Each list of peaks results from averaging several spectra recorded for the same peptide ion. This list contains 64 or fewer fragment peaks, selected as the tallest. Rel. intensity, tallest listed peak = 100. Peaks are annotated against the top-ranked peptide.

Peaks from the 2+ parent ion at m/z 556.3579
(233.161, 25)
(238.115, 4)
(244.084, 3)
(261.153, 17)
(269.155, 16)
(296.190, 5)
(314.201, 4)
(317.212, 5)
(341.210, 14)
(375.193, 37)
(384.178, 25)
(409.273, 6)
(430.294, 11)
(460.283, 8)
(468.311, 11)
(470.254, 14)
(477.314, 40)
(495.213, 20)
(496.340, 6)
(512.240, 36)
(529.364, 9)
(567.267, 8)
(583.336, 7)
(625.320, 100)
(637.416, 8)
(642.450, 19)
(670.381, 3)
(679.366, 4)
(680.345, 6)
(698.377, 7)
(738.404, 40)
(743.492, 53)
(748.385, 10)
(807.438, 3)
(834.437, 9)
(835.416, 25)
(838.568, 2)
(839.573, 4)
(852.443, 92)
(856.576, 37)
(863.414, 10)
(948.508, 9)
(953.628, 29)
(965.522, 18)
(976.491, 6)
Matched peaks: y3 (317.21), y4 (430.29), y5 (529.36), y6 (642.45), y7 (743.49), y8 (856.58), y9 (953.63), y9^2 (477.31), b5 (470.25), b6 (583.34), y8-H2O (838.57), y9-H2O^2 (468.31), b3-H2O (238.12), int TLV-H2O (296.19), int TLV (314.20), int PLTLVL (637.42)
Best hit: GTPLTLVLLGK (99%)
PTMs: none; Theoretical neutral mass: 1110.7012 Da; Matched intensity: 31%; Order not shown by the fragments: G1-T2, L9-K11

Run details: Sample: Zea mays. Note that fragmentation was by CID.